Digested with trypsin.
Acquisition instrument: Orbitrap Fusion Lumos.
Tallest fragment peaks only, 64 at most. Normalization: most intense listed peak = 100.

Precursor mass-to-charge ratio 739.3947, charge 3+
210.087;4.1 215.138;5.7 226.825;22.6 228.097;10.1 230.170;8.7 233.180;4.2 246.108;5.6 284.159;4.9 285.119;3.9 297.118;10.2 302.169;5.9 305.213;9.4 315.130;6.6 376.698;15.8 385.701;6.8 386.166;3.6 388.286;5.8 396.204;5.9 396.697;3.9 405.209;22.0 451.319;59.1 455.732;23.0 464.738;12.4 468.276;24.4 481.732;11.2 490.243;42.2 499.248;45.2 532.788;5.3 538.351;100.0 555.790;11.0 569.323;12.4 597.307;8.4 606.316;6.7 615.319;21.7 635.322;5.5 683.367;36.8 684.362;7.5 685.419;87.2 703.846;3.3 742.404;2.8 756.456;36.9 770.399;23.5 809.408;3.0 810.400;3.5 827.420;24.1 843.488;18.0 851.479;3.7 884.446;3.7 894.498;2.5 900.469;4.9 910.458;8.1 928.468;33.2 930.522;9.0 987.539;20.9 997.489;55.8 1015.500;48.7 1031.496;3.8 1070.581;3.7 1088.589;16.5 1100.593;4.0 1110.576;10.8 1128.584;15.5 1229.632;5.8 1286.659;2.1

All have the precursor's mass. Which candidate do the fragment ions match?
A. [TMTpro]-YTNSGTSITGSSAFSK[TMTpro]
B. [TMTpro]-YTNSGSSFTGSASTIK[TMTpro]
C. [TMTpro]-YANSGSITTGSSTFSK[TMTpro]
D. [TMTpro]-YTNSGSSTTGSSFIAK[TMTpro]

A, sequence [TMTpro]-YTNSGTSITGSSAFSK[TMTpro].

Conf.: 99%
Marked peaks: {"int. IT": 215.138, "int. SGT-H2O": 228.097, "int. SGT": 246.108, "int. TSI-H2O": 284.159, "int. TSI": 302.169, "whole tag": 305.213, "y_1": 451.319, "b_1": 468.276, "y_2": 538.351, "b_2": 569.323, "b_3": 683.367, "y_3": 685.419, "a_4": 742.404, "y_4": 756.456, "b_4": 770.399, "b_5-H2O": 809.408, "b_5-NH3": 810.400, "b_5": 827.420, "y_5": 843.488, "a_6": 900.469, "b_6-H2O": 910.458, "b_6": 928.468, "y_6": 930.522, "y_7": 987.539, "b_7-H2O": 997.489, "b_7": 1015.500, "y_8-H2O": 1070.581, "y_8": 1088.589, "a_8": 1100.593, "b_8-H2O": 1110.576, "b_8": 1128.584, "b_9": 1229.632, "b_10": 1286.659}